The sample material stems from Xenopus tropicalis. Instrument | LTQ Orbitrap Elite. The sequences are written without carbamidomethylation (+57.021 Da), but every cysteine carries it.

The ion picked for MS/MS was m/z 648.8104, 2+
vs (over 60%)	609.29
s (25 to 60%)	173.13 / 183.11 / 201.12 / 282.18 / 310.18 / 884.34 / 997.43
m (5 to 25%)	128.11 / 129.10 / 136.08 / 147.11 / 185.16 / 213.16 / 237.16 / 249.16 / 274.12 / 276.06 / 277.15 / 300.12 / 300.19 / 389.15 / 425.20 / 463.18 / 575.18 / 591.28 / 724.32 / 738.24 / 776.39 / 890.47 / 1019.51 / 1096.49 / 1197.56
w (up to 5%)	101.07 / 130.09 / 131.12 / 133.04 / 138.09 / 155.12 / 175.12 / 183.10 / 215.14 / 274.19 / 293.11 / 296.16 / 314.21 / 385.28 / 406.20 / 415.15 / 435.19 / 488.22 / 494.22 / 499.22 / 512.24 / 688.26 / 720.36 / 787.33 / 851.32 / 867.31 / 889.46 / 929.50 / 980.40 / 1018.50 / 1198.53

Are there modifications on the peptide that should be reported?
No, there is none to report.

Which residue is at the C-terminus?
Lysine (K)

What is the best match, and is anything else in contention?
VTVLCDPSDYK
Certainty: 99%

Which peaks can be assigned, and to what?
147.11 → y1
310.18 → y2
425.20 → y3
512.24 → y4
609.29 → y5
724.32 → y6
884.34 → y7
997.43 → y8
499.22 → y8^2
1096.49 → y9
201.12 → b2
300.19 → b3
129.10 → y1-18
130.09 → y1-17
494.22 → y4-18
591.28 → y5-18
867.31 → y7-17
980.40 → y8-17
183.11 → b2-18
282.18 → b3-18
173.13 → a2
185.16 → internal VL-28
213.16 → internal VL
274.12 → internal LC
276.06 → internal CD
300.12 → internal DPS
314.21 → internal TVL
389.15 → internal LCD
415.15 → internal DPSD
463.18 → internal PSDY
488.22 → internal VLCD
133.04 → C(cam) immonium
136.08 → Y immonium